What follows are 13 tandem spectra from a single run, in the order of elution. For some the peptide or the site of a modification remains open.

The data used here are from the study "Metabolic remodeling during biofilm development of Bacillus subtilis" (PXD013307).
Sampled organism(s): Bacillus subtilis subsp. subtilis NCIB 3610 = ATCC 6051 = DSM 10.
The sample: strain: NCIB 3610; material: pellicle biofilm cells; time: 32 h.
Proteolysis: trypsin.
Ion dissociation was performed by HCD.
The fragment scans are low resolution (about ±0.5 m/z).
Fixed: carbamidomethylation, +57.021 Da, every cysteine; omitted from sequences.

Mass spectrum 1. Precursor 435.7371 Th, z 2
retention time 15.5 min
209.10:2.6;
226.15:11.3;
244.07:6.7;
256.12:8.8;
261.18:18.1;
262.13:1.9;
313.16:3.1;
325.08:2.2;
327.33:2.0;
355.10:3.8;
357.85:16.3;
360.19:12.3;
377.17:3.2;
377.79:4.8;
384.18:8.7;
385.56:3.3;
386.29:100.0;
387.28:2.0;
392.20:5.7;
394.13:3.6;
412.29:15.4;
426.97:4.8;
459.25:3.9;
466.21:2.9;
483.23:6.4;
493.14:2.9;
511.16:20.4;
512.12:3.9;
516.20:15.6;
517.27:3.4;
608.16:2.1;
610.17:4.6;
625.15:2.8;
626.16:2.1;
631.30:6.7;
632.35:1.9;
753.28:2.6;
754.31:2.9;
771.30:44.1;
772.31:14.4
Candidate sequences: {"VGT[Dehydrated]DGVVNK": "highly likely"}
Peak labels:
  244.07 y_2-NH3
  261.18 y_2
  355.10 b_4
  357.85 y_7^2
  360.19 y_3
  384.18 a_5
  386.29 y_8^2
  394.13 b_5-H2O
  412.29 b_5
  459.25 y_4
  483.23 a_6
  493.14 b_6-H2O
  511.16 b_6
  512.12 b_6 isotope
  516.20 y_5
  517.27 y_5 isotope
  610.17 b_7
  631.30 y_6
  632.35 y_6 isotope
  753.28 y_8-H2O
  754.31 y_8-NH3
  771.30 y_8
  772.31 y_8 isotope

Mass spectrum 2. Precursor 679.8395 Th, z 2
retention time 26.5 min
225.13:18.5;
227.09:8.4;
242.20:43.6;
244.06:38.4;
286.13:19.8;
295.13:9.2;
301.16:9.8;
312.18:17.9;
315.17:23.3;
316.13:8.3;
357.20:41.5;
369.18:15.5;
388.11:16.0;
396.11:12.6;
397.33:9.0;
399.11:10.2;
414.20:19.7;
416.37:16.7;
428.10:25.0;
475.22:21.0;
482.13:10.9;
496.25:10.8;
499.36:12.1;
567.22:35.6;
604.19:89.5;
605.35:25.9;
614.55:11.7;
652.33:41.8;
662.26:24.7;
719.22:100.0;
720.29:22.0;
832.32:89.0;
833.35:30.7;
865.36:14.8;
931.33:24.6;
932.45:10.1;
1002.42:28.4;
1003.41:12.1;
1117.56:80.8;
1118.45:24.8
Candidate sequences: {"IQDAVLN[Deamidated]EYHR": "almost certain"}
Peak labels:
  225.13 b_2-NH3
  242.20 b_2
  295.13 y_2-NH3
  312.18 y_2
  357.20 b_3
  428.10 b_4
  475.22 y_3
  604.19 y_4
  605.35 y_4 isotope
  719.22 y_5
  720.29 y_5 isotope
  832.32 y_6
  833.35 y_6 isotope
  931.33 y_7
  932.45 y_7 isotope
  1002.42 y_8
  1003.41 y_8 isotope
  1117.56 y_9
  1118.45 y_9 isotope

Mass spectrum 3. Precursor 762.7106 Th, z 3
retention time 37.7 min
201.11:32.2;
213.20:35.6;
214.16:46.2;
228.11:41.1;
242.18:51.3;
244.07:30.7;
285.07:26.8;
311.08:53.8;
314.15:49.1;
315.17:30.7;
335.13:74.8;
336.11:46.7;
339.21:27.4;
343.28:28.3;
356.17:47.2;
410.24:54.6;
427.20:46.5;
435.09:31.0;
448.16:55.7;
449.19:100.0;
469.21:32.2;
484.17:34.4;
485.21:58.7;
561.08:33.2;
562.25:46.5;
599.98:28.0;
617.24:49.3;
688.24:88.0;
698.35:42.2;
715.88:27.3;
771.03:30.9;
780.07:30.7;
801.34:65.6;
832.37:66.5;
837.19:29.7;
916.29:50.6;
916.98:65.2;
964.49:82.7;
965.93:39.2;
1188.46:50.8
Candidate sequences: {"AGLNVGTN[Deamidated]QLESHYLAGGNVDR": "more likely than not", "AGLNVGTNQ[Deamidated]LESHYLAGGNVDR": "less likely"}
The site of the modification is ambiguous.
Peak labels, assuming the first:
  214.16 a_3
  242.18 b_3
  339.21 b_4-NH3
  356.17 b_4
  617.24 y_6
  688.24 y_7
  715.88 y_13^2
  780.07 y_14^2
  801.34 y_8
  837.19 y_15^2
  916.29 y_17^2
  964.49 y_9
  965.93 y_18^2
  1188.46 y_11

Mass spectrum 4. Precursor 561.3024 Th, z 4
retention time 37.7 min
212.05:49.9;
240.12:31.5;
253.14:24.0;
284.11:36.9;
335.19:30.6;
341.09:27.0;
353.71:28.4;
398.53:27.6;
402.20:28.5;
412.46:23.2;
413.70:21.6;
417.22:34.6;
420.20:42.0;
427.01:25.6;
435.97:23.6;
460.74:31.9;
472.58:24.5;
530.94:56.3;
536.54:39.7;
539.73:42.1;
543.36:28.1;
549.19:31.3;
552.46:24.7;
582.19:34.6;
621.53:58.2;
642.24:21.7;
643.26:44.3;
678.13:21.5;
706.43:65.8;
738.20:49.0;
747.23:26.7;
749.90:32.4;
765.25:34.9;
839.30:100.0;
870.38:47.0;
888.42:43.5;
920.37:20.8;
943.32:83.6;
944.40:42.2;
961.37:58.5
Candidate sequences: no reliable match

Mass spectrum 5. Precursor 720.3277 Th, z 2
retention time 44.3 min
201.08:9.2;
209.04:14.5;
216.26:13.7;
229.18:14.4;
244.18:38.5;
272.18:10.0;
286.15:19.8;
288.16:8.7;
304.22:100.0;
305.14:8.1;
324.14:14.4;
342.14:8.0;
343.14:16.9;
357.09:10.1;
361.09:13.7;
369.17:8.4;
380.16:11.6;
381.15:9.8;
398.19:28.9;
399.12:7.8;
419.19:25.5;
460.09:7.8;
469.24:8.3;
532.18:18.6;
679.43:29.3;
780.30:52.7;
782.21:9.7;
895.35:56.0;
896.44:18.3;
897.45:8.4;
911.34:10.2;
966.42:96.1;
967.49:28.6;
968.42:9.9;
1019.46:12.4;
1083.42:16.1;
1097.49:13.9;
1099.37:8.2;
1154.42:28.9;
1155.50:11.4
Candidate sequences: {"GLN[Deamidated]GMADTFIDER": "highly likely"}
Peak labels:
  286.15 b_3
  304.22 y_2
  343.14 b_4
  419.19 y_3
  532.18 y_4
  679.43 y_5
  780.30 y_6
  895.35 y_7
  896.44 y_7 isotope
  966.42 y_8
  967.49 y_8 isotope
  1097.49 y_9
  1154.42 y_10
  1155.50 y_10 isotope

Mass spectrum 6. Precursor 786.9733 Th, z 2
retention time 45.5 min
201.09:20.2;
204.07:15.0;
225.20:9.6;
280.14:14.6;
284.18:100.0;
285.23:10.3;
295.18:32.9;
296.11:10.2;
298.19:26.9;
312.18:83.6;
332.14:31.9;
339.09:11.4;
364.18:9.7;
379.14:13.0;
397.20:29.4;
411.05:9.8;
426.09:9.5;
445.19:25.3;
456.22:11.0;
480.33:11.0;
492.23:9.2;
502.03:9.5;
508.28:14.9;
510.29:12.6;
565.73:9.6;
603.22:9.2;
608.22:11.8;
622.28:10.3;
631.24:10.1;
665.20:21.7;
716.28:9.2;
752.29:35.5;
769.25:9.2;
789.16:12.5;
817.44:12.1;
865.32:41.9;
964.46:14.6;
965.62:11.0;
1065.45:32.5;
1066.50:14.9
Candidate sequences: {"K[Butyryl]IPVTVLSGYLGAGK": "highly likely"}
Peak labels:
  204.07 y_2
  284.18 a_2
  295.18 b_2-NH3
  312.18 b_2
  332.14 y_4
  445.19 y_5
  480.33 a_4
  508.28 b_4
  608.22 y_6
  631.24 y_13^2
  665.20 y_7
  752.29 y_8
  865.32 y_9
  964.46 y_10
  1065.45 y_11
  1066.50 y_11 isotope

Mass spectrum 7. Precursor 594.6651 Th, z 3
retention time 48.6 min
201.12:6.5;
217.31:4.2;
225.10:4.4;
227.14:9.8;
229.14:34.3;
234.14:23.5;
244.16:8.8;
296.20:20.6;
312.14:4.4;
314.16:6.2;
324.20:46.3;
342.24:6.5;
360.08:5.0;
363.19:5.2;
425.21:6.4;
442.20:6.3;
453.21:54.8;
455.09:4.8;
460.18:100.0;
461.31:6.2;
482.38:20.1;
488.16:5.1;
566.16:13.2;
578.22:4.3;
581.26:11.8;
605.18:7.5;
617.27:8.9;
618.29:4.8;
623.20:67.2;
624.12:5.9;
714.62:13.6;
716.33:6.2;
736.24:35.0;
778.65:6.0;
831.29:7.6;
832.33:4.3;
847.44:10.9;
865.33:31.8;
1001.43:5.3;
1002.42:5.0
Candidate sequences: {"ILKPFDMENLVGHIR": "about even"}
Peak labels:
  227.14 b_2
  425.21 y_3
  482.38 y_4
  581.26 y_5
  714.62 y_12^2
  778.65 y_13^2

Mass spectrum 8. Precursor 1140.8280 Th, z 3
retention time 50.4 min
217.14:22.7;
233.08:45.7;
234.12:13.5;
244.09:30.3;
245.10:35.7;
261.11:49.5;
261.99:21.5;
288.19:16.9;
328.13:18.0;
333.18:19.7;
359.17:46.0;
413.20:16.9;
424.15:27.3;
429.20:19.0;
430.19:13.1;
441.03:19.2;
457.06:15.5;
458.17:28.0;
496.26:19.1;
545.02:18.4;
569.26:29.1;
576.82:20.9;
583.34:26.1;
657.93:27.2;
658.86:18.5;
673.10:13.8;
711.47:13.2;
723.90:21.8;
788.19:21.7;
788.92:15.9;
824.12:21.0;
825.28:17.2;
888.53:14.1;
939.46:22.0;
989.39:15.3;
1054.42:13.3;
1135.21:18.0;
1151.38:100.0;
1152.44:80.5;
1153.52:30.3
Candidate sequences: {"N[Deamidated]ENVSNPM[Oxidation]QHYDLSEAPYYPDDLQSYWK": "more likely than not", "NEN[Deamidated]VSNPM[Oxidation]QHYDLSEAPYYPDDLQSYWK": "less likely"}
The site of the modification is ambiguous.
Peak labels, assuming the first:
  217.14 a_2
  245.10 b_2
  333.18 y_2
  359.17 b_3
  458.17 b_4
  496.26 y_3
  583.34 y_4
  657.93 y_10^2
  711.47 y_5
  723.90 b_12^2
  824.12 b_14^2
  888.53 b_15^2
  939.46 y_7
  1054.42 y_8 or b_18^2
  1151.38 y_9 or b_10-NH3

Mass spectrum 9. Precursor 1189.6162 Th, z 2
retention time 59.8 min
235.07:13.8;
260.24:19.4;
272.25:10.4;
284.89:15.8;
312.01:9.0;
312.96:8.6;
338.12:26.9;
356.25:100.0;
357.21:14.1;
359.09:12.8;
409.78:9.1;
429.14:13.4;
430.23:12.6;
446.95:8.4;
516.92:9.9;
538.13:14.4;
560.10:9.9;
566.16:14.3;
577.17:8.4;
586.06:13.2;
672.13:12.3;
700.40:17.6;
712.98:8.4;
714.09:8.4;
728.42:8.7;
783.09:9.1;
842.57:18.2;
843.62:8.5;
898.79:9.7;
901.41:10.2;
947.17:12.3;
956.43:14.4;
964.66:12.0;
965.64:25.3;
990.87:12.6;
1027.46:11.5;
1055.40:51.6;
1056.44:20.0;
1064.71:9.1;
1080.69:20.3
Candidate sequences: {"AFHPIFENVPFN[Deamidated]SVNSFAVLK": "about even", "AFHPIFENVPFNSVN[Deamidated]SFAVLK": "less likely"}
The site of the modification is ambiguous.
Peak labels, assuming the first:
  260.24 y_2
  338.12 b_3-H2O
  356.25 b_3
  357.21 b_3 isotope
  359.09 y_3
  566.16 b_5
  577.17 y_5
  842.57 b_7
  843.62 b_7 isotope
  956.43 b_8
  964.66 y_9
  1027.46 a_9
  1055.40 b_9
  1056.44 b_9 isotope
  1080.69 y_19^2

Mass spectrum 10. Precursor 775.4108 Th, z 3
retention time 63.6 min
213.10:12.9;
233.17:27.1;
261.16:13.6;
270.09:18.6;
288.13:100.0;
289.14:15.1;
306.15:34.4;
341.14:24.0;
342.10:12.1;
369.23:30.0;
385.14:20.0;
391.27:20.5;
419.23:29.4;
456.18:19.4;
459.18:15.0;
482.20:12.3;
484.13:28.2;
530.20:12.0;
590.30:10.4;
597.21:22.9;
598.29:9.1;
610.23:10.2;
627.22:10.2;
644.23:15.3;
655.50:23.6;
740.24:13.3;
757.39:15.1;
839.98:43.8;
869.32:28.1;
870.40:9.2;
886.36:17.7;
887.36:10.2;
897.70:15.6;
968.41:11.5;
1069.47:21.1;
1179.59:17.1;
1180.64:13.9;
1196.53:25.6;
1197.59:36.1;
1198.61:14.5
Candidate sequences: {"GTFIIDPDGVIQT[Dehydrated]VEINAGGIGR": "less likely"}
Peak labels:
  288.13 b_3-H2O
  306.15 b_3
  385.14 y_4-NH3
  419.23 b_4
  459.18 y_5
  530.20 y_6
  627.22 y_7-NH3
  644.23 y_7
  655.50 y_13^2
  740.24 y_8-NH3
  757.39 y_8
  869.32 y_9-NH3
  870.40 y_9-NH3 isotope
  886.36 y_9
  887.36 y_9 isotope
  968.41 y_10-NH3
  1196.53 y_12

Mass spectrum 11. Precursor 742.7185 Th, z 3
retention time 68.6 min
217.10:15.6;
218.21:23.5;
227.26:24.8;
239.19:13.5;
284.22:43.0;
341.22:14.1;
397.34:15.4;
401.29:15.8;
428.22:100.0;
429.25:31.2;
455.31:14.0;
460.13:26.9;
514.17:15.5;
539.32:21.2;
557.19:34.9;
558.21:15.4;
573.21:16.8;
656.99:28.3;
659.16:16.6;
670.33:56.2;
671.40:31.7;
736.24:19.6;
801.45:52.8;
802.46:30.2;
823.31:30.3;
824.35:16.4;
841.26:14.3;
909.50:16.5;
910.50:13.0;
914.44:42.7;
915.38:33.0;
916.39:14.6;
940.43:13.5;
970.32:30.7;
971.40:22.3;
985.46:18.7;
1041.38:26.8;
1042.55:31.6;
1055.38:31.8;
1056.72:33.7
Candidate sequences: unassigned

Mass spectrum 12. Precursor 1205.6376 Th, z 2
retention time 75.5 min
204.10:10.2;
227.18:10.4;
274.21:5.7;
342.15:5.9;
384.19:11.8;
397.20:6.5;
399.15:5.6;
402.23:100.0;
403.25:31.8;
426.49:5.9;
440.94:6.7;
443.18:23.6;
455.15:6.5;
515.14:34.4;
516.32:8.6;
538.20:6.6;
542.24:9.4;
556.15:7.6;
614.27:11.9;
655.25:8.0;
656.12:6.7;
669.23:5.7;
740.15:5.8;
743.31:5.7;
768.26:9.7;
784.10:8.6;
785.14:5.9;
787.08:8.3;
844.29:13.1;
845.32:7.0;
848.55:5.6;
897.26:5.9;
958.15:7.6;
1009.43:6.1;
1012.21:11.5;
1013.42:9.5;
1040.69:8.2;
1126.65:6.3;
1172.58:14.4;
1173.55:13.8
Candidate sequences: {"LITN[Ammonia-loss]DEVEDILNTLTEVLPTGK": "more likely than not"}
Peak labels:
  204.10 y_2
  227.18 b_2
  384.19 y_4-H2O
  397.20 a_4
  402.23 y_4
  403.25 y_4 isotope
  515.14 y_5
  516.32 y_5 isotope
  614.27 y_6
  669.23 b_6
  740.15 a_7
  743.31 y_7
  768.26 b_7
  844.29 y_8
  845.32 y_8 isotope
  897.26 b_8
  1012.21 b_9
  1172.58 y_11

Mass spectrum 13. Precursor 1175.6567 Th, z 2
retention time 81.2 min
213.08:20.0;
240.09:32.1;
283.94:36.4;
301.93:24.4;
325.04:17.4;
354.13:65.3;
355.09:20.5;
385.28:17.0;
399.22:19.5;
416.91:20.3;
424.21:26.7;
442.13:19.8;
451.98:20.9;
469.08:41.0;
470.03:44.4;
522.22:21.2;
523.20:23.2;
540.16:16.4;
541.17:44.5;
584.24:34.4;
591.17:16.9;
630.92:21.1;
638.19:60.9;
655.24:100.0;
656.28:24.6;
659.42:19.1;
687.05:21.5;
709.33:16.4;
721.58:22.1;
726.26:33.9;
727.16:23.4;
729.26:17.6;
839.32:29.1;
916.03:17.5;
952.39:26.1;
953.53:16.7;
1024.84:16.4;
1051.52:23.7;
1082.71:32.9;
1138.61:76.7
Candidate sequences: {"SVDPAANPYLALSVLLAAGLD[Dehydrated]GIK": "more likely than not"}
Peak labels:
  283.94 b_3-H2O
  301.93 b_3
  399.22 b_4
  442.13 a_5
  451.98 b_5-H2O
  470.03 b_5
  523.20 b_6-H2O
  541.17 b_6
  584.24 y_6
  638.19 b_7-NH3 or y_7-NH3
  655.24 y_7 or b_7
  709.33 y_8-NH3 or y_15-H2O^2
  726.26 y_8
  839.32 y_9
  952.39 y_10
  953.53 y_10 isotope
  1051.52 y_11
  1082.71 y_22^2
  1138.61 y_12